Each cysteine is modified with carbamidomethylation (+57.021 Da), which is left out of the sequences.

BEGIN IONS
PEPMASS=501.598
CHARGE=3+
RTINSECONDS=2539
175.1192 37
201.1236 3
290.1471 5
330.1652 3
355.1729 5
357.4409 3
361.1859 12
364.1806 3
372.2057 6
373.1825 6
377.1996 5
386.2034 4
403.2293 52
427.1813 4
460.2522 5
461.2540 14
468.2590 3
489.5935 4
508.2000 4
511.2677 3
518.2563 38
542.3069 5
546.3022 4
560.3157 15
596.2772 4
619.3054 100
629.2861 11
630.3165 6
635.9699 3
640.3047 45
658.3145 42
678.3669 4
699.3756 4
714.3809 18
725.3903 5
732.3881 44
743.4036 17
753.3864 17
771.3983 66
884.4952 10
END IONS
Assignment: ESRPSTLLTN[Deamidated]LDR (confidence 0.99)
Modifications: deamidation on N10; Molecular formula: C62H107N19O24; Calculated monoisotopic mass: 1501.7736 Da; Explained intensity: 80%; Source protein: Relaxin-3 receptor 2 (RXFP4, Q8TDU9); Position in protein: 358-370; Taxon: Homo sapiens; Neutral mass: 1501.772 Da
Assigned peaks:
175.1192  y1+
290.1471  y2+
403.2293  y3+
518.2563  y4+
619.3054  y5+
732.3881  y6+
373.1825  b3+
658.3145  b6+
771.3983  b7+
386.2034  b7++
714.3809  y6-H2O+
678.3669  y12-H2O++
355.1729  b3-H2O+
640.3047  b6-H2O+
753.3864  b7-H2O+
377.1996  b7-H2O++
630.3165  a6+
743.4036  a7+
330.1652  int(LTN[Deamidated])

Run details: In terms of species, the sample is from Homo sapiens. The proteins were cleaved with trypsin. Acquired with HCD fragmentation.